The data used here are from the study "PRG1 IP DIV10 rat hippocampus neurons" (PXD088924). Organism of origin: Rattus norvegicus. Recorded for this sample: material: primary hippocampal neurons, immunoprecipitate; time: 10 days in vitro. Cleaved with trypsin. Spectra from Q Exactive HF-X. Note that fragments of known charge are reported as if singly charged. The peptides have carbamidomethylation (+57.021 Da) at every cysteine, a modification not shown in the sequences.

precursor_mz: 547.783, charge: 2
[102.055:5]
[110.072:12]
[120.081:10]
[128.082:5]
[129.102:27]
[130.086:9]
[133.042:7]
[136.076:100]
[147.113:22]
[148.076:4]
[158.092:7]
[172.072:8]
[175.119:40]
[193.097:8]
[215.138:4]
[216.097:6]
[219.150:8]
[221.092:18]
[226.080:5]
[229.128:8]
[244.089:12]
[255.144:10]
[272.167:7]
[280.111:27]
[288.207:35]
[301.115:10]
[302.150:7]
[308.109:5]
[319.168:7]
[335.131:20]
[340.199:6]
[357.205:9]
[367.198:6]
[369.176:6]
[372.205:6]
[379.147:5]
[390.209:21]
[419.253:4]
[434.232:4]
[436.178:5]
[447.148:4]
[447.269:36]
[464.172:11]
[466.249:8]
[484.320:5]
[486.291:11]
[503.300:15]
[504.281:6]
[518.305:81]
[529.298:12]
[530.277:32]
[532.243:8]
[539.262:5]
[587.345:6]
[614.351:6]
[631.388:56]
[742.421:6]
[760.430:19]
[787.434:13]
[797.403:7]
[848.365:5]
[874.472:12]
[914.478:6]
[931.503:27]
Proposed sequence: YGNELAGSRK
Reliability: high, 99%
Next best: n/a
Modified residues: none
Calculated mass: 1093.5516 Da
Cleavages seen: 7 of 9
Species: Rattus norvegicus
Observed mass: 1093.551 Da
Residues whose order the peaks leave open: G7-R9
Peak labels:
[102.055:5] "immonium E"
[110.072:12] "none"
[120.081:10] "none"
[128.082:5] "none"
[129.102:27] "y1-H2O"
[130.086:9] "y1-NH3"
[133.042:7] "none"
[136.076:100] "immonium Y"
[147.113:22] "y1"
[148.076:4] "none"
[158.092:7] "none"
[172.072:8] "int GN"
[175.119:40] "none"
[193.097:8] "a2"
[215.138:4] "none"
[216.097:6] "int AGS"
[219.150:8] "none"
[221.092:18] "b2"
[226.080:5] "none"
[229.128:8] "none"
[244.089:12] "none"
[255.144:10] "none"
[272.167:7] "none"
[280.111:27] "none"
[288.207:35] "none"
[301.115:10] "int GNE"
[302.150:7] "none"
[308.109:5] "none"
[319.168:7] "none"
[335.131:20] "b3"
[340.199:6] "none"
[357.205:9] "none"
[367.198:6] "none"
[369.176:6] "none"
[372.205:6] "y7-NH3^2"
[379.147:5] "none"
[390.209:21] "none"
[419.253:4] "none"
[434.232:4] "none"
[436.178:5] "none"
[447.148:4] "b4-NH3"
[447.269:36] "y4"
[464.172:11] "b4"
[466.249:8] "y9^2"
[484.320:5] "none"
[486.291:11] "none"
[503.300:15] "none"
[504.281:6] "none"
[518.305:81] "y5"
[529.298:12] "none"
[530.277:32] "none"
[532.243:8] "none"
[539.262:5] "p-NH3^2"
[587.345:6] "none"
[614.351:6] "none"
[631.388:56] "y6"
[742.421:6] "y7-H2O"
[760.430:19] "y7"
[787.434:13] "none"
[797.403:7] "none"
[848.365:5] "none"
[874.472:12] "y8"
[914.478:6] "y9-NH3"
[931.503:27] "y9"